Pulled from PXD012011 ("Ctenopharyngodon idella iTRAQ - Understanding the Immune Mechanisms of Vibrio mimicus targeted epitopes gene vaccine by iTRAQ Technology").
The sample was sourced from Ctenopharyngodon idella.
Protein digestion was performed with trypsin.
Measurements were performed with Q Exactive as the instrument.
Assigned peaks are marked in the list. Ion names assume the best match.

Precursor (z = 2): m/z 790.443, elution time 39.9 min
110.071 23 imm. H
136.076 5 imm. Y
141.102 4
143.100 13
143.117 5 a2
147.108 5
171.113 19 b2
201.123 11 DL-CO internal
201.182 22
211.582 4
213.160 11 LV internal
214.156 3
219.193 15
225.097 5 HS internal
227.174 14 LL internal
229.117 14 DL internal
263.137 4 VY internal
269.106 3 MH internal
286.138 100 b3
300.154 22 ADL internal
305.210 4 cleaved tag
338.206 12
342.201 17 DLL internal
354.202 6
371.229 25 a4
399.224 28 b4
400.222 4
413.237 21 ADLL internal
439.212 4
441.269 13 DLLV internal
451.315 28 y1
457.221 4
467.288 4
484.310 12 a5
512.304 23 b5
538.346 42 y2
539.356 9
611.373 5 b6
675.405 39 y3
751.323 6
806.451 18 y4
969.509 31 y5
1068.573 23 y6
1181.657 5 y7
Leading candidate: VADLLVYMHSK[+304.2054]
How sure: almost certain, 99%
Elemental formula: C65[13C]7H118N17[15N]O19S
Monoisotopic mass: 1578.8747 Da
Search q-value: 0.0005
Precursor neutral mass: 1578.871 Da